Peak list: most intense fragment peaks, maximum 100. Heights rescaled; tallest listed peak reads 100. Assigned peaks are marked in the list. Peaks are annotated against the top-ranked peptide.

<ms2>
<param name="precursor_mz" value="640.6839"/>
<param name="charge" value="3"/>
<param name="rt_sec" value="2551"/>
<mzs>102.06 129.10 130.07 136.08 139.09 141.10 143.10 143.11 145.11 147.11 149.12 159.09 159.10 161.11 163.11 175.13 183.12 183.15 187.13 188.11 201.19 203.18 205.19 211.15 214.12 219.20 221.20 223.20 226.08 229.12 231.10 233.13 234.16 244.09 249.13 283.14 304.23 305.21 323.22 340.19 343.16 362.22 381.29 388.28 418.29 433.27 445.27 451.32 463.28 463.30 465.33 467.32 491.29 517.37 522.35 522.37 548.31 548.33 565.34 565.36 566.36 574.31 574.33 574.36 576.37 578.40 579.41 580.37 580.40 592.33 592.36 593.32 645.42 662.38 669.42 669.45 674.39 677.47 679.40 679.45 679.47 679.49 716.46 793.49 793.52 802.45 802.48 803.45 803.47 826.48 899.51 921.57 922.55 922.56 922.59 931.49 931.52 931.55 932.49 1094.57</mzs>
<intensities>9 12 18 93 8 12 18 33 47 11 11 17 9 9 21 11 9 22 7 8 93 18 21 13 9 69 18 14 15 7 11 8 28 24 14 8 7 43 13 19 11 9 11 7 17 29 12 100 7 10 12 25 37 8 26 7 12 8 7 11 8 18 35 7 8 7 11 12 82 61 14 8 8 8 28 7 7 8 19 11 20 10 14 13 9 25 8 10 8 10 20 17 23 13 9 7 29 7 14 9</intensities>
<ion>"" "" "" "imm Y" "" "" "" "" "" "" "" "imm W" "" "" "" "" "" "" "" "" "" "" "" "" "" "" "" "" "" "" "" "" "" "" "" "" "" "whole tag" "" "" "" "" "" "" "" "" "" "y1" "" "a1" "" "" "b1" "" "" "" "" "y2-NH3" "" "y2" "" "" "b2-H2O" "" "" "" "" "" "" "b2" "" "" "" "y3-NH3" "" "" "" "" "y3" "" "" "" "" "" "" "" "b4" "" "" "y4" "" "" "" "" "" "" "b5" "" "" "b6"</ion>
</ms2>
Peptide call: [iTRAQ8plex]-WTPIEYFNNK[iTRAQ8plex] - confident, 99%
Modifications: an iTRAQ 8-plex tag on the N-terminus and an iTRAQ 8-plex tag on K10 | Formula: C77[13C]14H134N20[15N]2O23 | Calculated mass: 1919.0403 Da | Precursor mass error: -5.4 ppm | Matched intensity: 27% | Bond coverage: 8 of 9 | From protein: Myosin IE (MYO1E, A0ABI7Y7P5) | Position in protein: 435-444 | Organism: Felis catus | Precursor neutral mass: 1919.030 Da | Stretches of unproven order: P3-I4

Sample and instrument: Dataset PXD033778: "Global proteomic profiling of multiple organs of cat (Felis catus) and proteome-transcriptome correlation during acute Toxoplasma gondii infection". The sample was prepared from Felis catus. The sample: time: 7 days post-infection. Proteolysis was carried out with trypsin. Instrument for these spectra: TripleTOF 5600.